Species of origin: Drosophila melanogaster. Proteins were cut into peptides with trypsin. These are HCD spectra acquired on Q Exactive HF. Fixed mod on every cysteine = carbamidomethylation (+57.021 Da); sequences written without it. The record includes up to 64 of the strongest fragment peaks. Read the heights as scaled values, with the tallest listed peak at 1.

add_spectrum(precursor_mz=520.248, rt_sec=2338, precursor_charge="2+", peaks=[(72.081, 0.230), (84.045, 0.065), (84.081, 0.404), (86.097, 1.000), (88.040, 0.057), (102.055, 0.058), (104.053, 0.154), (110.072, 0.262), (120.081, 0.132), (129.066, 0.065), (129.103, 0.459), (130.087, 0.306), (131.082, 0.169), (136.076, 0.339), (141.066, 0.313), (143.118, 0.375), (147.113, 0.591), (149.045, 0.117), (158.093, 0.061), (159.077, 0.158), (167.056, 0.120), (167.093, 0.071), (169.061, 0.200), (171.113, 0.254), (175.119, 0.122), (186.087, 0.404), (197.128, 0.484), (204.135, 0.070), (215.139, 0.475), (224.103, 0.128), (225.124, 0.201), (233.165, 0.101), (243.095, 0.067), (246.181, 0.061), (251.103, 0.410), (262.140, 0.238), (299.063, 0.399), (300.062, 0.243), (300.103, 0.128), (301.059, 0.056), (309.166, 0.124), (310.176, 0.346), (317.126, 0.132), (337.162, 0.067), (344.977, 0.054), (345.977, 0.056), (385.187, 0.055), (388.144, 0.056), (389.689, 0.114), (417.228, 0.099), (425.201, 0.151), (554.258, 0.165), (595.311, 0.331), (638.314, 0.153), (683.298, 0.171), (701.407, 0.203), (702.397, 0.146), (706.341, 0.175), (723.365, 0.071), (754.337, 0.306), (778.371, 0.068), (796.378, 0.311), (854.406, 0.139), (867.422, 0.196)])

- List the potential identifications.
  ANMQGLYDK
Posterior probability: 0.99

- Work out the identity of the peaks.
  Imm-L/I 86.097
y1 147.113
y1-H2O 129.103
Imm-K-NH3 84.081
b2 186.087
Imm-Y 136.076
y5 595.311
y1-NH3 130.087
y2 262.140
b2-NH3 169.061
y6-NH3 706.341
Imm-M 104.053
y3 425.201
y7 854.406
b3 317.126
b3-NH3 300.103
y6 723.365
b7 778.371
Imm-Q-NH3 84.045
a2 158.093
Imm-D 88.040